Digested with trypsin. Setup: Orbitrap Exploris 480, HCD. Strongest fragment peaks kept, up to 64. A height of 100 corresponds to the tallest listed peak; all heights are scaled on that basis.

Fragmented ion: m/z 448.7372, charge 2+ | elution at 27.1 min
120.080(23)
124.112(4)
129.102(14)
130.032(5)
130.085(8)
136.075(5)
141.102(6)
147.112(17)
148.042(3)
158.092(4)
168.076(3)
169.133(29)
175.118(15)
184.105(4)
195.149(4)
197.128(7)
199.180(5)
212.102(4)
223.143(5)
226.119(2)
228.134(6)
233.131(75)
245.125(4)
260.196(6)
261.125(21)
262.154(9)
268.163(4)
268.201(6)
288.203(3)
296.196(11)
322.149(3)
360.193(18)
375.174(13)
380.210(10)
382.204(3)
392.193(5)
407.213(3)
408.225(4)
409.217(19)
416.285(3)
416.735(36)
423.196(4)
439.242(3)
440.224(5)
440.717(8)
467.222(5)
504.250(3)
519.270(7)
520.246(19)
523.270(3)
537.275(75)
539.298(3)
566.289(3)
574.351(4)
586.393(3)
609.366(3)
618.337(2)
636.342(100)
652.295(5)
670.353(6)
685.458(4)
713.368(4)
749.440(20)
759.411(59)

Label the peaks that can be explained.
y(1) = 175.118; y(3) = 409.217; y(4) = 537.275; y(5) = 636.342; b(2) = 261.125; b(3) = 360.193; y(1)-17 = 158.092; y(2)-17 = 245.125; y(3)-17 = 392.193; y(4)-17 = 520.246; y(5)-18 = 618.337; b(2)-64 = 197.128; b(3)-64 = 296.196; a(2) = 233.131; precursor-64^2 = 416.735; precursor-17^2 = 440.224; int(VQ) = 228.134; imm F = 120.080

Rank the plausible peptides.
M[Oxidation]LVQFSR [0.99]

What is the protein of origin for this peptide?
Gamma-tubulin interacting protein 2 (gip-2, G5EF84), residues 351 to 357.

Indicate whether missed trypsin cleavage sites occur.
There are none.